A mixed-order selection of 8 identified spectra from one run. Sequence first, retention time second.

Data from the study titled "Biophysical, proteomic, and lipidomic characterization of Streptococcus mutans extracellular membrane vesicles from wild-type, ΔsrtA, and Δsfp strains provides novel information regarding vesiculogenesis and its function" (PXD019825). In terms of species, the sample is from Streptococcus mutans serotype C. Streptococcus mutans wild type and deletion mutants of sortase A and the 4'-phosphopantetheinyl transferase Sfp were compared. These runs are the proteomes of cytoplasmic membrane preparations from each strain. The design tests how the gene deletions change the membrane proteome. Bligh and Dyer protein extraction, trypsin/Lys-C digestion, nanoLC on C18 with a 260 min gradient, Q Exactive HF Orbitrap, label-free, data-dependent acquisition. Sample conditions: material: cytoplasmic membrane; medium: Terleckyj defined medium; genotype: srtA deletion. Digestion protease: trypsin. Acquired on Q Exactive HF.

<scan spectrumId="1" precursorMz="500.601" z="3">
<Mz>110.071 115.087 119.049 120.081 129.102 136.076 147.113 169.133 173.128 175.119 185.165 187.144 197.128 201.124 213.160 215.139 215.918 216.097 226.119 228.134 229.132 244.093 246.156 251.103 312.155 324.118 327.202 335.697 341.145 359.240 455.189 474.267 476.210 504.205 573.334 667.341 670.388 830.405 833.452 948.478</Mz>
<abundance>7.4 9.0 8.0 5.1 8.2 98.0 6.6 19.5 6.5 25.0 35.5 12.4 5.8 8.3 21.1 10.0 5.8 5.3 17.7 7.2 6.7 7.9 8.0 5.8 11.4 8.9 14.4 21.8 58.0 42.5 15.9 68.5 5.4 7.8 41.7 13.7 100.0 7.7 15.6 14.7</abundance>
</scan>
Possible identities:
* VLNPQDYPVDLAR: 99%
Labelled peaks: [(136.076, "imm. Y"), (169.133, "int. PV-28"), (175.119, "y1"), (185.165, "a2"), (197.128, "int. PV"), (213.160, "b2"), (216.097, "int. QD-28"), (226.119, "int. PQ"), (228.134, "int. LN"), (229.132, "y2-17"), (244.093, "int. QD"), (246.156, "y2"), (312.155, "int. PVD"), (327.202, "b3"), (335.697, "y6^2"), (341.145, "int. PQD"), (359.240, "y3"), (455.189, "int. NPQD"), (474.267, "y4"), (504.205, "int. PQDY"), (573.334, "y5"), (667.341, "b6"), (670.388, "y6"), (830.405, "b7"), (833.452, "y7"), (948.478, "y8")]
Recorded at 68.3 min

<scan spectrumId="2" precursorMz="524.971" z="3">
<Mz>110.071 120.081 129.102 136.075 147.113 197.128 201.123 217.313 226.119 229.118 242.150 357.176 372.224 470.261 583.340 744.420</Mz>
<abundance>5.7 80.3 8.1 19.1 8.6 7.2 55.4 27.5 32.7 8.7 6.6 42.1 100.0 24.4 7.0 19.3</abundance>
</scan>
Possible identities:
* DIQLLVFSATIPQK: 99%
Labelled peaks: [(120.081, "imm. F"), (129.102, "y1-18"), (147.113, "y1"), (201.123, "a2"), (226.119, "int. PQ"), (229.118, "b2"), (242.150, "int. IQ"), (357.176, "b3"), (372.224, "y3"), (470.261, "b4"), (583.340, "b5"), (744.420, "y7")]
Recorded at 111.7 min

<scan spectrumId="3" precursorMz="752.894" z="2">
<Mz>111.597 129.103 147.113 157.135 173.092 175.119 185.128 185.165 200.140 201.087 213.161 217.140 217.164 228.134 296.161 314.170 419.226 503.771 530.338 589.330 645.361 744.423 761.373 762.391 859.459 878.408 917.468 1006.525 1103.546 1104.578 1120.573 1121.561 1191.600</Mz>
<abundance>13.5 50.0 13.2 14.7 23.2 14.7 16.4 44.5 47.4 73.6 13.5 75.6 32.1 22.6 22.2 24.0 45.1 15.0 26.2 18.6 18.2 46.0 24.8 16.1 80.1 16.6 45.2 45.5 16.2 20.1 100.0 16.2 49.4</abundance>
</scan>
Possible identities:
* EALANFDVDNLRK: 99%
Labelled peaks: [(129.103, "y1-18"), (147.113, "y1"), (157.135, "int. AL-28"), (173.092, "a2"), (185.128, "int. AL"), (200.140, "int. NL-28"), (201.087, "b2"), (228.134, "int. NL"), (296.161, "b3-18"), (314.170, "b3"), (503.771, "y8^2"), (530.338, "y4"), (645.361, "y5"), (744.423, "y6"), (859.459, "y7"), (1006.525, "y8"), (1103.546, "y9-17"), (1120.573, "y9"), (1191.600, "y10")]
Recorded at 57.2 min

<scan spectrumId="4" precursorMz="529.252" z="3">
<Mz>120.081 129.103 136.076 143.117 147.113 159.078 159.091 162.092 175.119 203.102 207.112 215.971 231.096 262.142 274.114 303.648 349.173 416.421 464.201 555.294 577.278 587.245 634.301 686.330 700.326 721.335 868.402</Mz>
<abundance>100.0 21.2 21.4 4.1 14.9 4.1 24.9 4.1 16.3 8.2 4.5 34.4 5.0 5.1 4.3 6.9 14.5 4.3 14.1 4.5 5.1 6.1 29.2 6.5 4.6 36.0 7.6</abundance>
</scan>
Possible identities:
* TEWTSIFSGLDSDK: 99%
Labelled peaks: [(120.081, "imm. F"), (129.103, "y1-18"), (147.113, "y1"), (159.091, "imm. W"), (203.102, "a2"), (231.096, "b2"), (262.142, "y2"), (349.173, "y3"), (464.201, "y4"), (577.278, "y5"), (587.245, "b5-18"), (634.301, "y6"), (700.326, "b6-18"), (721.335, "y7"), (868.402, "y8")]
Recorded at 102.5 min

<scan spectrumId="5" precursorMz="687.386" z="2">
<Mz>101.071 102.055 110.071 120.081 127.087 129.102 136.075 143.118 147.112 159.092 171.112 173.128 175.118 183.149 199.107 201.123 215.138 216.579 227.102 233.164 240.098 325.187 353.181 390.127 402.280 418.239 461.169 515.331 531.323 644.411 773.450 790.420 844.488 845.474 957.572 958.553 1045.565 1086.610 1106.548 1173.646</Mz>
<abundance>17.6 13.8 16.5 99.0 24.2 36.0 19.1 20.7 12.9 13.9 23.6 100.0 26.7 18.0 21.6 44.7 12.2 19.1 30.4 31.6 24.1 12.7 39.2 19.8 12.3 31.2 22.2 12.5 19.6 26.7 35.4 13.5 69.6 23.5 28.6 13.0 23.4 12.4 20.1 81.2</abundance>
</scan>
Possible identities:
* TVSELAEILGVSR: 99%
Labelled peaks: [(102.055, "imm. E"), (143.118, "int. LG-28"), (171.112, "int. LG"), (173.128, "a2"), (175.118, "y1"), (201.123, "b2"), (418.239, "y4"), (531.323, "y5"), (644.411, "y6"), (773.450, "y7"), (844.488, "y8"), (957.572, "y9"), (1086.610, "y10"), (1173.646, "y11")]
Recorded at 97.7 min

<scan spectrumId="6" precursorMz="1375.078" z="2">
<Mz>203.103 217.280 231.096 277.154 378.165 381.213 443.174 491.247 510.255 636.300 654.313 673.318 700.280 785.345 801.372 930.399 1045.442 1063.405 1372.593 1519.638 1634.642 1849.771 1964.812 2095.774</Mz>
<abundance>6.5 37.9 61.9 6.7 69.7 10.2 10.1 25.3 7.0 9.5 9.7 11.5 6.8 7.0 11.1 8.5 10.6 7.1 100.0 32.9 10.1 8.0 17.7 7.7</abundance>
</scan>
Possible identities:
* TEFLYMDSQDFPTEDEQYEAYK: 99%
Labelled peaks: [(203.103, "a2"), (231.096, "b2"), (277.154, "int. LY"), (378.165, "b3"), (381.213, "y3"), (443.174, "int. PTED"), (491.247, "b4"), (510.255, "y4"), (636.300, "b5-18"), (654.313, "b5"), (673.318, "y5"), (700.280, "int. PTEDEQ"), (785.345, "b6"), (801.372, "y6"), (1045.442, "y8"), (1372.593, "y11"), (1519.638, "y12"), (1849.771, "y15"), (1964.812, "y16")]
Recorded at 101.1 min

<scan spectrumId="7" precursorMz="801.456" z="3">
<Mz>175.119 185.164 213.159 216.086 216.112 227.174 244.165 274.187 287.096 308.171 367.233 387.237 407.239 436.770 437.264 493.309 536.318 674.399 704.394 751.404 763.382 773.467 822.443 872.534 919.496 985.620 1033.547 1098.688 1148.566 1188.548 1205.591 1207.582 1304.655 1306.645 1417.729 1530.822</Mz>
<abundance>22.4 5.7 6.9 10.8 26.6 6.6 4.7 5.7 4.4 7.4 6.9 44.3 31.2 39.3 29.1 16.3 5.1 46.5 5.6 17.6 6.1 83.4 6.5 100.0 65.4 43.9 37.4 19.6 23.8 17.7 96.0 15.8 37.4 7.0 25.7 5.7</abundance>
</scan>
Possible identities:
* HGLVPGLVVILVGDNPASQVYVR: 99%
Labelled peaks: [(175.119, "y1"), (185.164, "int. LV-28"), (213.159, "int. LV"), (227.174, "int. IL"), (274.187, "y2"), (287.096, "int. GDN"), (308.171, "b3"), (367.233, "int. GLVP"), (387.237, "b8^2"), (407.239, "b4"), (436.770, "b9^2"), (493.309, "b10^2"), (536.318, "y4"), (674.399, "b7"), (751.404, "y6"), (773.467, "b8"), (822.443, "y7"), (872.534, "b9"), (919.496, "y8"), (985.620, "b10"), (1033.547, "y9"), (1098.688, "b11"), (1148.566, "y10"), (1188.548, "y11-17"), (1205.591, "y11"), (1304.655, "y12"), (1417.729, "y13"), (1530.822, "y14")]
Recorded at 114.1 min

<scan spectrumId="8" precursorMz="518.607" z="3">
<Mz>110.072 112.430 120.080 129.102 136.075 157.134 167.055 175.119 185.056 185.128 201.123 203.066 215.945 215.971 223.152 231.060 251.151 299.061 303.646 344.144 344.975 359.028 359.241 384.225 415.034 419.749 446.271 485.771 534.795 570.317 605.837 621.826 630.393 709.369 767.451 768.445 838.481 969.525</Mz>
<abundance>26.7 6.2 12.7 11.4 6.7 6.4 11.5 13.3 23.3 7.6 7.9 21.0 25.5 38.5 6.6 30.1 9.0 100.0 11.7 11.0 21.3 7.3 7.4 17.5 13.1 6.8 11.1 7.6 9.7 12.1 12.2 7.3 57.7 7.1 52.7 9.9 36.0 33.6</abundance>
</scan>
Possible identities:
* DDLAAVMAHLAASLR: 99%
Labelled peaks: [(110.072, "imm. H"), (157.134, "int. LA-28"), (175.119, "y1"), (185.128, "int. LA"), (201.123, "int. SL"), (203.066, "a2"), (231.060, "b2"), (251.151, "int. HL"), (344.144, "b3"), (384.225, "y7^2"), (419.749, "y8^2"), (446.271, "y4"), (534.795, "y10^2"), (570.317, "y11^2"), (605.837, "y12^2"), (630.393, "y6"), (767.451, "y7"), (838.481, "y8"), (969.525, "y9")]
Recorded at 121.1 min